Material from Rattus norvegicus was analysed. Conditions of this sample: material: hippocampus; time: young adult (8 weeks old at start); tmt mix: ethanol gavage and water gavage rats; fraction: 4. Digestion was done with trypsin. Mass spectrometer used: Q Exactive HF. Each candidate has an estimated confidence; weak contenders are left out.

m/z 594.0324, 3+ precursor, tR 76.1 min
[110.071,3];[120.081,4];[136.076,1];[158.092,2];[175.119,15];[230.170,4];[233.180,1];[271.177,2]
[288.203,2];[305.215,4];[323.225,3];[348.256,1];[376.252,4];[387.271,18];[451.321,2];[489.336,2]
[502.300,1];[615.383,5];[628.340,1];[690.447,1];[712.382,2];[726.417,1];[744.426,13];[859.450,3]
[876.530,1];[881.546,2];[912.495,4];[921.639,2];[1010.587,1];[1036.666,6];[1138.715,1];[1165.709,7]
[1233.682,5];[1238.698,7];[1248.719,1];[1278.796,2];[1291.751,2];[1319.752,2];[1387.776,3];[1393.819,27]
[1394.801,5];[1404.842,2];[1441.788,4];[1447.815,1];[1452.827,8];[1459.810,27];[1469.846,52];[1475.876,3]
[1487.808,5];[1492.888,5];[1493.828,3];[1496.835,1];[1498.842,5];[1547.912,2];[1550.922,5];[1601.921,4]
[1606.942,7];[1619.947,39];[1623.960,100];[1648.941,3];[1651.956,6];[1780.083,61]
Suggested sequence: [+304.2071]-ALK[+304.2071]DEIDVLR (confidence 99%)
Modified residues: a TMTpro tag on the N-terminus and a TMTpro tag on K3 | Chemical formula: C67[13C]14H140N16[15N]4O23 | Theoretical neutral mass: 1779.0751 Da | Matched intensity: 36%
Annotation:
* 158.092 = y1-NH3
* 175.119 = y1
* 271.177 = y2-NH3
* 288.203 = y2
* 305.215 = tag ion
* 348.256 = a1
* 376.252 = b1
* 387.271 = y3
* 489.336 = b2
* 502.300 = y4
* 615.383 = y5
* 726.417 = y6-H2O
* 744.426 = y6
* 859.450 = y7
* 921.639 = b3
* 1036.666 = b4
* 1165.709 = b5
* 1278.796 = b6
* 1291.751 = y8
* 1393.819 = b7
* 1404.842 = y9
* 1492.888 = b8
* 1780.083 = precursor